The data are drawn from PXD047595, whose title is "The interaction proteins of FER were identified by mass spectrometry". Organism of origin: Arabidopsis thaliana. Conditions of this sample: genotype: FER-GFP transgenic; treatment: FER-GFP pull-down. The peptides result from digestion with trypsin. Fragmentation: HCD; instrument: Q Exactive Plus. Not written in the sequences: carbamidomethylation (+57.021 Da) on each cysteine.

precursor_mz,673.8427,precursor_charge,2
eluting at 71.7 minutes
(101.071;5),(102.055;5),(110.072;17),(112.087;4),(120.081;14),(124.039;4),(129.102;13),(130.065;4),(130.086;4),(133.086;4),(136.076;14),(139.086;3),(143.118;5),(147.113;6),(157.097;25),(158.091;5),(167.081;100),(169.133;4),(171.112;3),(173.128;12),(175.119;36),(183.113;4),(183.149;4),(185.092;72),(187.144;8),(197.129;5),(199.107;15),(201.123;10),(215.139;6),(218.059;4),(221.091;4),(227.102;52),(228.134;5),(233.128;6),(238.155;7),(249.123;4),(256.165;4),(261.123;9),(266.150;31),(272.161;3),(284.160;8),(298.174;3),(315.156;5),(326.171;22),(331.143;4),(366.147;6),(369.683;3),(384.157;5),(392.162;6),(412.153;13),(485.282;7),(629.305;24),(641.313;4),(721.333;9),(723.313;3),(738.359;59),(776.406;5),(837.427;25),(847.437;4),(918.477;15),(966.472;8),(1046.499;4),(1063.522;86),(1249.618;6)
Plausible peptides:
* PSVPEVPYMTAR | 0.99
PTMs: none | Measured neutral mass: 1345.671 Da | Cleavage: one end was not made by the enzyme | Order not fixed by the main ion series: P7-A11
Fragment assignments: {"102.06": "imm E", "112.09": "imm R-NH3", "136.08": "imm Y", "157.10": "a2", "158.09": "y1-NH3", "167.08": "b2-H2O", "169.13": "internal-VP-CO", "175.12": "y1", "185.09": "b2", "197.13": "internal-VP", "199.11": "internal-PE-CO", "227.10": "internal-PE", "233.13": "internal-PY-CO", "256.17": "a3", "261.12": "internal-PY", "266.15": "b3-H2O", "284.16": "b3", "326.17": "internal-VPE", "369.68": "y6^2+", "392.16": "internal-PYM", "721.33": "y6-NH3", "738.36": "y6", "837.43": "y7", "966.47": "y8", "1046.50": "y9-NH3", "1063.52": "y9", "1249.62": "y11"}